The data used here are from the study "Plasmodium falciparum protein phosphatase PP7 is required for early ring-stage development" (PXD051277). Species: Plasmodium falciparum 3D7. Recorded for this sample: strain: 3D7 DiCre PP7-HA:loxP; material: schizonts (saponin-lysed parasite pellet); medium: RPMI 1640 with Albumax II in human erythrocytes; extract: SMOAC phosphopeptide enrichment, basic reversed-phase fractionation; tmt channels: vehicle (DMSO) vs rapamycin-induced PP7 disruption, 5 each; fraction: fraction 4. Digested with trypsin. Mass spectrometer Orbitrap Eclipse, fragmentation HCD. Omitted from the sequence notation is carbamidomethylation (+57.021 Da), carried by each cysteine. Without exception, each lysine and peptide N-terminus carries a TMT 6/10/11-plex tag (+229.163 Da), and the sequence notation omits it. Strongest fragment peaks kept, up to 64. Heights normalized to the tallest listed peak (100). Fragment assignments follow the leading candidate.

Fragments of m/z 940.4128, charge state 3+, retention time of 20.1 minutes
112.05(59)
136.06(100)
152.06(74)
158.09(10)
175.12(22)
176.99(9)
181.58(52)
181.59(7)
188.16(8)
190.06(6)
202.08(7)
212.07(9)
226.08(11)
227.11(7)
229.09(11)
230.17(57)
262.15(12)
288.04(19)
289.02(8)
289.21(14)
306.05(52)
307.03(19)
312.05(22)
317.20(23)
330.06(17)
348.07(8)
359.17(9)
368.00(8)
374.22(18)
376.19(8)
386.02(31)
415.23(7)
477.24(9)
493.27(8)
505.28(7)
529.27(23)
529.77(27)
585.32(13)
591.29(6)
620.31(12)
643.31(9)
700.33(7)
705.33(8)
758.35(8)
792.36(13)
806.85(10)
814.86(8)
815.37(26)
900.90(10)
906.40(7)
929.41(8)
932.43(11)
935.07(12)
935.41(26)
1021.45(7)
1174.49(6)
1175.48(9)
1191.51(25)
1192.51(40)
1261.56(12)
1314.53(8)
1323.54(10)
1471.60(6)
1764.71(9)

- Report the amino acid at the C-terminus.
  Arginine, i.e. R.

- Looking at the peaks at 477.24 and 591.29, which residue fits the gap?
  The residue mass of asparagine (N) is 114.04, which matches the gap of 114.05.

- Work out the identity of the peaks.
  175.12: y_1 +R | 262.15: y_2 +S | 376.19: y_3 +N | 477.24: y_4 +T | 591.29: y_5 +N | 705.33: y_6 +N | 792.36: y_7 +S | 906.40: y_8 +N | 1191.51: y_11 +GNN | 317.20: b_1 +S | 374.22: b_2 +G | 585.32: b_4 +PN | 529.27: b_8^2+ | 643.31: b_10^2+ +NN | 700.33: b_11^2+ +N | 814.86: b_13^2+ +ND | 158.09: y_1-NH3 | 359.17: y_3-NH3 | 1174.49: y_11-NH3 | 289.21: a_1 | 230.17: intact tag | 529.77: b_8^2+ isotope

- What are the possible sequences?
  #1 SGPNSRNDNNNNDGNNNSNNTNSR: very strong

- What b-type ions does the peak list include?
  b1, b2, b4, b8, b10, b11 and b13.

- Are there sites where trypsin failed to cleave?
  Uncut after R6; total 1.

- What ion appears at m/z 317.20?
  m/z 317.20 corresponds to b_1, i.e. the first residue (S), charge 1+.

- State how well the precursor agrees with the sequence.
  The theoretical m/z is 940.4127, which gives an error of +0.1 ppm.